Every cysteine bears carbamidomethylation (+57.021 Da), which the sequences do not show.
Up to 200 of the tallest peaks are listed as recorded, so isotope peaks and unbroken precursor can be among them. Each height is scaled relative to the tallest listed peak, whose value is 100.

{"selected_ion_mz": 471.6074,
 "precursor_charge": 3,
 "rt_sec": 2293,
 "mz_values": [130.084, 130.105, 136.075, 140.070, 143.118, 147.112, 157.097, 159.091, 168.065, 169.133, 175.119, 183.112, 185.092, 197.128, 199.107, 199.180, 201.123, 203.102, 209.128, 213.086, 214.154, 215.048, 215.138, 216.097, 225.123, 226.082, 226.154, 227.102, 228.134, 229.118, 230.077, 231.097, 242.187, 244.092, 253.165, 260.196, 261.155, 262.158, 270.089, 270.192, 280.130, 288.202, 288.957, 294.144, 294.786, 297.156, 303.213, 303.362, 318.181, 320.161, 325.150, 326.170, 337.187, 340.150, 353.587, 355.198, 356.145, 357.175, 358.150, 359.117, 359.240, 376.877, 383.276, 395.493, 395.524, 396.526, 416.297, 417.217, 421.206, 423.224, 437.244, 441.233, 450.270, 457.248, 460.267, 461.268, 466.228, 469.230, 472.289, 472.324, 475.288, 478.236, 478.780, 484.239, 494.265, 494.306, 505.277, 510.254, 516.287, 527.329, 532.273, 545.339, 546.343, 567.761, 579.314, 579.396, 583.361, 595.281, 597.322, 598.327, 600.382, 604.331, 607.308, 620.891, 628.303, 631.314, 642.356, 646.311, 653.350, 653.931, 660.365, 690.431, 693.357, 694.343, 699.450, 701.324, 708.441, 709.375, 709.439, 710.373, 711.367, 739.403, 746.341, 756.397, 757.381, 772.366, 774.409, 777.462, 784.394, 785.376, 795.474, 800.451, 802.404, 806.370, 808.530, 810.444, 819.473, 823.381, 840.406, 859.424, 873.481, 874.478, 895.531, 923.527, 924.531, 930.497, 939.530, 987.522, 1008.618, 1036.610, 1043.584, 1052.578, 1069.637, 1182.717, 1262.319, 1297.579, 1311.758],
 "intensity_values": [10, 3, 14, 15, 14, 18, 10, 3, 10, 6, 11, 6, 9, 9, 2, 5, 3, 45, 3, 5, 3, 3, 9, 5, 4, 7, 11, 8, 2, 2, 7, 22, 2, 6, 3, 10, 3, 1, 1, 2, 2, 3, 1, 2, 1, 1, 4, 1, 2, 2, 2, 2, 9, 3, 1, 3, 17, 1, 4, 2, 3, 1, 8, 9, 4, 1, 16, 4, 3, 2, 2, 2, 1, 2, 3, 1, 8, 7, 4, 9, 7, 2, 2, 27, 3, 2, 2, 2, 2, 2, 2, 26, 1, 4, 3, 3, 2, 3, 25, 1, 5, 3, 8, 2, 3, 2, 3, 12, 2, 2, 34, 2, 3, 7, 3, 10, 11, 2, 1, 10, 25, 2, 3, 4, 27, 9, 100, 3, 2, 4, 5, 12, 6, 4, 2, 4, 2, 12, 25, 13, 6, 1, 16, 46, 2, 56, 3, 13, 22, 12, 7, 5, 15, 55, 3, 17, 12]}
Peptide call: TEIIRPVESQLK [0.99]
Modifications: none
Chemical formula: C62H109N17O20
Monoisotopic mass: 1411.8035 Da
Intensity explained: 18%
Bonds covered: 9 of 11
Measured neutral mass: 1411.800 Da
Stretches of unproven order: P6-V7, S9-Q10
Annotated peaks: 130.084 is y1-NH3, 147.112 is y1, 203.102 is a2, 213.086 is b2-H2O, 231.097 is b2, 242.187 is y2-H2O, 260.196 is y2, 326.170 is b3-H2O, 475.288 is y4, 478.780 is y8++, 604.331 is y5, 800.451 is y7, 939.530 is y8-NH3, 1069.637 is y9, 1182.717 is y10, 1311.758 is y11
Further peaks fit a co-eluting peptide: KPEEINELGVNDELRK (4+), giving 226.154 is b2, 303.213 is y2, 355.198 is b3, 416.297 is y3, 484.239 is b4, 545.339 is y4, 597.322 is b5, 660.365 is y5, 711.367 is b6, 774.409 is y6, 840.406 is b7, 873.481 is y7, 930.497 is y8, 1043.584 is y9

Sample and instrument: Species sampled: Schistosoma mansoni. Experimental condition: material: esophageal fragment of adult worm; time: adult, 45 days after mouse infection. Proteins were digested with trypsin. Data acquired on Q Exactive HF.